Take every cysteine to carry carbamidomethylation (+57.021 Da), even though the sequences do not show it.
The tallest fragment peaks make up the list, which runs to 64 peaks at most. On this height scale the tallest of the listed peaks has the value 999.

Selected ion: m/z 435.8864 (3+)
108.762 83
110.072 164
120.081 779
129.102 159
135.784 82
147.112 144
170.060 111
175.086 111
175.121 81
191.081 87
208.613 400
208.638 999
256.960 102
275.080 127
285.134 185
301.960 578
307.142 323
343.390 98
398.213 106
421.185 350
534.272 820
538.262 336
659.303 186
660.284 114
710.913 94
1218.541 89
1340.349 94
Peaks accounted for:
147.11	y1 +K
307.14	y2 +C
421.19	y3 +N
534.27	y4 +L
398.21	b3 +LFH
659.30	b5 +M[Oxidation]N
129.10	y1-H2O
275.08	internal NC
285.13	internal FH
110.07	imm H
120.08	imm F
Likeliest peptide: LFHM[Oxidation]NILNCK (secure)
Elemental formula: C57H92N16O15S2
Calculated monoisotopic mass: 1304.6369 Da
Precursor mass error: +0.3 ppm
Matched intensity: 49%
Precursor neutral mass: 1304.637 Da
Order not shown by the fragments: L1-H3, M4-N5

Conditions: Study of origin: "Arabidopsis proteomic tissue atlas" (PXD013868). Taxonomy: Arabidopsis thaliana. Recorded for this sample: strain: Columbia-0; genotype: wild type. The proteins had been digested by trypsin. Measured on Q Exactive HF (HCD).